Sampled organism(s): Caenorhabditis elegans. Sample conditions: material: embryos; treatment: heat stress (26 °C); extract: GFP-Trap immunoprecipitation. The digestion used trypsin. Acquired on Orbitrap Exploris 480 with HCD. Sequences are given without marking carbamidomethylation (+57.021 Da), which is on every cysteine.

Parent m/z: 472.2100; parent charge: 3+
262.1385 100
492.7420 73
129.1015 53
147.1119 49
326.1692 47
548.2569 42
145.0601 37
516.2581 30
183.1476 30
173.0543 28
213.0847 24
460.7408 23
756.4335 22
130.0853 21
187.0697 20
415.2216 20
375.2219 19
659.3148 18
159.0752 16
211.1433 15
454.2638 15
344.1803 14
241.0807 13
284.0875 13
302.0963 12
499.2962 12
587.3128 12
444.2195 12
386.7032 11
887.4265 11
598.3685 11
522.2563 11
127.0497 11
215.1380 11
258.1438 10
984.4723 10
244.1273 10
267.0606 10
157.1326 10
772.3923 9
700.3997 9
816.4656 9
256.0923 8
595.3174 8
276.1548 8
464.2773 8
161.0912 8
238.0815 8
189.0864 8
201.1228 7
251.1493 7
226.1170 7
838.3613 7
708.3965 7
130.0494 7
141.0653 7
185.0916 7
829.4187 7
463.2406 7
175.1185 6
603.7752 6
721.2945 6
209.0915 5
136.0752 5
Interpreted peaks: 147.1119 y1, 276.1548 y2, 375.2219 y3, 522.2563 y4, 659.3148 y5, 772.3923 y6, 386.7032 y6(2+), 887.4265 y7, 444.2195 y7(2+), 984.4723 y8, 492.7420 y8(2+), 173.0543 b2, 302.0963 b3, 129.1015 y1-18, 130.0853 y1-17, 258.1438 y2-18, 595.3174 y5-64, 708.3965 y6-64, 460.7408 y8-64(2+), 548.2569 y9-18(2+), 284.0875 b3-18, 145.0601 a2, 326.1692 internal PDL
Match: DGEEPDLHM(+15.99)VEK
Estimated confidence: confident
Modifications: oxidation on M9
Elemental formula: C58H91N15O24S
Mass error: -0.0 ppm
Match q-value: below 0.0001
Source protein: T-complex protein 1 subunit zeta (cct-6, P46550)
Protein positions: 182-193
Taxon: Caenorhabditis elegans
Precursor neutral mass: 1413.608 Da
Stretches of unproven order: D1-G2